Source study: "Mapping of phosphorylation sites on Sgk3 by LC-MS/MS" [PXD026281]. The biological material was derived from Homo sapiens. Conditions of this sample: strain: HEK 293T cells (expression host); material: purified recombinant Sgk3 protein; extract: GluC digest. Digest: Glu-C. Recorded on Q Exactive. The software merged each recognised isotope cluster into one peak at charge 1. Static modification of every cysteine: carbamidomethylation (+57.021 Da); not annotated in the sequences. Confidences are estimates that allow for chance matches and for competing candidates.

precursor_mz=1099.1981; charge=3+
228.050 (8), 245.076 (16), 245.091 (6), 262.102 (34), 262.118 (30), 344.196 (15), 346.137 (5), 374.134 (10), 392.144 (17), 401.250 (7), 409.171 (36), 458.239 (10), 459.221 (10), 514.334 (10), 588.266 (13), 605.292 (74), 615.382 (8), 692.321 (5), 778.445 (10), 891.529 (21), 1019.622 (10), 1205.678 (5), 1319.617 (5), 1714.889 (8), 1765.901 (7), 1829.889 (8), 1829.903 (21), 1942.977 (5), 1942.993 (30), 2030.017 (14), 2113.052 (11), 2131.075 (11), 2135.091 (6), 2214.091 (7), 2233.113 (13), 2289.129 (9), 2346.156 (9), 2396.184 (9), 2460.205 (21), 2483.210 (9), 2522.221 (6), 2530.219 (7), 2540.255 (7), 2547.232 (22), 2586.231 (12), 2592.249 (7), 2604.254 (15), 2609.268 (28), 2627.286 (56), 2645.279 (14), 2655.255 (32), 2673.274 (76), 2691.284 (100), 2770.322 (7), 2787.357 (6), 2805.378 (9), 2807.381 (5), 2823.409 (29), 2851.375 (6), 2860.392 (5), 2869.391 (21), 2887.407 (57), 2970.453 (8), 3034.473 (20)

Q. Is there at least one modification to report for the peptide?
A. Yes; oxidation on M13.

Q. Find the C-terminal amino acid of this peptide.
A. Glutamate (E).

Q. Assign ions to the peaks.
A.
| m/z | ion |
|---|---|
| 262.102 | y2 +NE |
| 409.171 | y3 +F |
| 605.292 | y5 +PV |
| 692.321 | y6 +S |
| 401.250 | b4 |
| 514.334 | b5 +I |
| 615.382 | b6 +T |
| 778.445 | b7 +Y |
| 891.529 | b8 +L |
| 1019.622 | b9 +K |
| 1205.678 | b11 +GE |
| 1714.889 | b15 |
| 1829.903 | b16 +D |
| 1942.993 | b17 +L |
| 2030.017 | b18 +S |
| 2131.075 | b19 +T |
| 2289.129 | b21 +TG |
| 2346.156 | b22 +G |
| 2460.205 | b23 +N |
| 2547.232 | b24 +S |
| 2604.254 | b25 +G |
| 2691.284 | b26 +S |
| 2887.407 | b28 +PV |
| 3034.473 | b29 +F |
| 245.076 | y2-NH3 |
| 392.144 | y3-NH3 |
| 588.266 | y5-NH3 |
| 1765.901 | b16-CH4SO |
| 2113.052 | b19-H2O |
| 2214.091 | b20-H2O |
| 2530.219 | b24-NH3 |
| 2540.255 | b25-CH4SO |
| 2586.231 | b25-H2O |
| 2627.286 | b26-CH4SO |
| 2673.274 | b26-H2O |
| 2770.322 | b27-H2O |
| 2823.409 | b28-CH4SO |
| 2869.391 | b28-H2O |
| 262.118 | internal FN |
| 344.196 | internal PVF |
| 346.137 | internal NSGS |
| 458.239 | internal PVFN |

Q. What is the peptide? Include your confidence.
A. SKGKITYLKGEAM(ox)QYDLSTTGGNSGSPVFNE (firm)

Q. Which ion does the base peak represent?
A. The ion b26 gives the peak at m/z 2691.284; it corresponds to the first 26 residues (SKGKITYLKGEAMQYDLSTTGGNSGS), charge 1+.

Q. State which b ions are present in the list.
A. b4, b5, b6, b7, b8, b9, b11, b15, b16, b17, b18, b19, b21, b22, b23, b24, b25, b26, b28 and b29.

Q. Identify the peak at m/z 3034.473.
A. The peak at m/z 3034.473 is assigned to b29, which represents the first 29 residues (SKGKITYLKGEAMQYDLSTTGGNSGSPVF), charge 1+.